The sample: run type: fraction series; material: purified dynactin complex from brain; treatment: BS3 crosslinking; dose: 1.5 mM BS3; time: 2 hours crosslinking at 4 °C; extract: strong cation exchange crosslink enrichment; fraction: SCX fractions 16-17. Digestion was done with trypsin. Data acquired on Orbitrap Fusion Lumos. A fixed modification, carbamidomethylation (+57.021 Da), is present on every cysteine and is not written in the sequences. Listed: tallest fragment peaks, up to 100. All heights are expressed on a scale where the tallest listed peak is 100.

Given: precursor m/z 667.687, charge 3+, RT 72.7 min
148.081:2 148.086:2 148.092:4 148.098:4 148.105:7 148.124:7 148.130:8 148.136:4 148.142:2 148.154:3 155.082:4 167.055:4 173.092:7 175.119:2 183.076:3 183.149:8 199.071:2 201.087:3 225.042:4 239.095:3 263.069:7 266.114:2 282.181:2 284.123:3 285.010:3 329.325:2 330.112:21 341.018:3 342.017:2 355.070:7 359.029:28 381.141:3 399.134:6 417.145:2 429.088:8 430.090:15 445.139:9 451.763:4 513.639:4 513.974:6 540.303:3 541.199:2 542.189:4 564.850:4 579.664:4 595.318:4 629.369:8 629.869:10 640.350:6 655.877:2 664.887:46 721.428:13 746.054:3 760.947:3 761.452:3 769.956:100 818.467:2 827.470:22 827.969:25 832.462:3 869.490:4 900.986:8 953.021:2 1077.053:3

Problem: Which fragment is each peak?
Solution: {"175.119": "y1", "451.763": "y8(2+)", "564.850": "y10(2+)", "629.369": "y11(2+)", "664.887": "y12(2+)", "721.428": "y13(2+)", "769.956": "y14(2+)", "827.470": "y15(2+)", "900.986": "y16(2+)", "201.087": "b2", "655.877": "y12-H2O(2+)", "760.947": "y14-H2O(2+)", "818.467": "y15-H2O(2+)", "183.076": "b2-H2O", "284.123": "b3-CH4SO", "330.112": "b3-H2O", "445.139": "b4-H2O", "542.189": "b5-H2O", "173.092": "a2", "263.069": "int M[Oxidation]D", "282.181": "int PIA", "629.869": "y11(2+) M+1", "761.452": "y14-H2O(2+) M+1", "827.969": "y15(2+) M+1"}

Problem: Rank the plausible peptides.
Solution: {"EAM[Oxidation]DPIAELLSQLSGVRR": "99%"}

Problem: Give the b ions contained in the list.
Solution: b2.

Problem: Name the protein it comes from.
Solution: E3 ubiquitin-protein ligase KCMF1 (KCMF1, Q9P0J7), residues 194 to 211.

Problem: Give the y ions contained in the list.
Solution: y1, y8, y10, y11, y12, y13, y14, y15 and y16.